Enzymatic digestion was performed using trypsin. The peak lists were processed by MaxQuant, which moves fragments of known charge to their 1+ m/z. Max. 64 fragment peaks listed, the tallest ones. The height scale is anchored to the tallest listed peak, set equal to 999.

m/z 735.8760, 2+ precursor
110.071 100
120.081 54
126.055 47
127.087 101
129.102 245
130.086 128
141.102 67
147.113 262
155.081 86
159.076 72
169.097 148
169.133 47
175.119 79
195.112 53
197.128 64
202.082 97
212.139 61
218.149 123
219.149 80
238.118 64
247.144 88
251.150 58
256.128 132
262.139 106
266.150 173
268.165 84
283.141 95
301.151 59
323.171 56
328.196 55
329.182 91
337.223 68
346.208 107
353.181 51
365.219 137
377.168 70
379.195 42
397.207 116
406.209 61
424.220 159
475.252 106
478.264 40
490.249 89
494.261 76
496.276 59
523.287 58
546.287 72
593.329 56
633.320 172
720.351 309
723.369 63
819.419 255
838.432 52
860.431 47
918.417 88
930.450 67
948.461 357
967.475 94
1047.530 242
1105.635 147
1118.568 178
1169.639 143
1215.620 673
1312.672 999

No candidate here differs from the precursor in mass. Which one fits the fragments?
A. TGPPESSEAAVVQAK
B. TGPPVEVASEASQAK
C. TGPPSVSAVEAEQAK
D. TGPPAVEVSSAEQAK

D, sequence TGPPAVEVSSAEQAK. b and y ions matched in the spectrum: 9 for A, 13 for B, 11 for C and 19 for D.

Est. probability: 99%
Ion assignments:
127.087,internal GP-CO
129.102,y1-H2O
130.086,y1-NH3
141.102,internal PA-CO
147.113,y1
155.081,internal GP
159.076,b2
169.097,internal PA
195.112,internal PP
218.149,y2
238.118,b3-H2O
256.128,b3
266.150,internal PPA
268.165,internal PAV
323.171,internal GPPA
328.196,y3-H2O
329.182,y3-NH3
346.208,y3
353.181,b4
365.219,internal PPAV
397.207,internal PAVE
406.209,b5-H2O
424.220,b5
475.252,y4
494.261,internal PPAVE
496.276,internal PAVEV
523.287,b6
546.287,y5
593.329,internal PPAVEV
633.320,y6
720.351,y7
819.419,y8
838.432,b9
930.450,y9-H2O
948.461,y9
1047.530,y10
1118.568,y11
1215.620,y12
1312.672,y13